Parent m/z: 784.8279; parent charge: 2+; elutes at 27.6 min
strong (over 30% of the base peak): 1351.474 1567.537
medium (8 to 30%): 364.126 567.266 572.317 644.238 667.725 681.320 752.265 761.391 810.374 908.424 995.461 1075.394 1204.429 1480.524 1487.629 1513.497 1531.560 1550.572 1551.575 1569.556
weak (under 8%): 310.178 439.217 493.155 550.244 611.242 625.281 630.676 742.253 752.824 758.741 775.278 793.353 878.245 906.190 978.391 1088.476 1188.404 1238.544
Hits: {"SNEDQSM[+15.9949]GNW[+15.9949]QIK": 0.35, "none of these": 0.65}
Measured neutral mass: 1567.641 Da
Marked peaks: y(8) = 995.461, y(4)-H2O = 572.317, y(6) = 761.391, y(7) = 908.424, y(10) = 1238.544

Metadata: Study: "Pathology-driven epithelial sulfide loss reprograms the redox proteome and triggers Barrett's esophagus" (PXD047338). This one is from Homo sapiens. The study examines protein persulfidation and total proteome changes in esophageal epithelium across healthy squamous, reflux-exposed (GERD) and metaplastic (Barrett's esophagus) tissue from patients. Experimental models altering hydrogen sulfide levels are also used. Sample conditions: material: esophageal biopsy. The protein sample was treated with trypsin for digestion. Note that the instrument was timsTOF Pro 2.